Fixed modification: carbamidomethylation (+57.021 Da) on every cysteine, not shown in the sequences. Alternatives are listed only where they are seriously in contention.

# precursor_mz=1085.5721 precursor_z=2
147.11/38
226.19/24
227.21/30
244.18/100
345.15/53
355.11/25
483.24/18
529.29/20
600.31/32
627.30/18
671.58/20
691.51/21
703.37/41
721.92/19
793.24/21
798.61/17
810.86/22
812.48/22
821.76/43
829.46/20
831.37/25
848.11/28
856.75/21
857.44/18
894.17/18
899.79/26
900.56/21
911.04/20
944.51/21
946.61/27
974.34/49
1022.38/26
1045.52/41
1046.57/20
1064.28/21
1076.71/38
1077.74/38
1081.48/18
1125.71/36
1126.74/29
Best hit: AGPEQGYKLTPEALDAAITPK 99%
Chemical formula: C97H156N24O32
Calculated monoisotopic mass: 2169.1317 Da
Precursor mass error: -1.0 ppm
Backbone bonds with an ion: 11 of 20
Precursor neutral mass: 2169.130 Da
Order taken from the database: A1-E4, G6-Y7, P11-D15, A17-I18
Assigned peaks: {"y1": 147.11, "b3 or y2-H2O": 226.19, "y2-NH3": 227.21, "y2": 244.18, "y3": 345.15, "b4": 355.11, "b5": 483.24, "y5": 529.29, "y6": 600.31, "b7": 703.37, "b16²⁺": 821.76, "b8": 831.37, "b9": 944.51, "b10": 1045.52, "b10 isotope": 1046.57, "p-H2O²⁺": 1076.71, "y11": 1125.71, "y11 isotope": 1126.74}

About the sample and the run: Species listed for the study: Rhizobium sp. Leaf68 and Sphingomonas sp. Leaf257. Digestion enzyme: trypsin. Precursors were fragmented using HCD; instrument: Orbitrap Fusion. Fragments were measured at unit resolution, so match them within 0.5 m/z.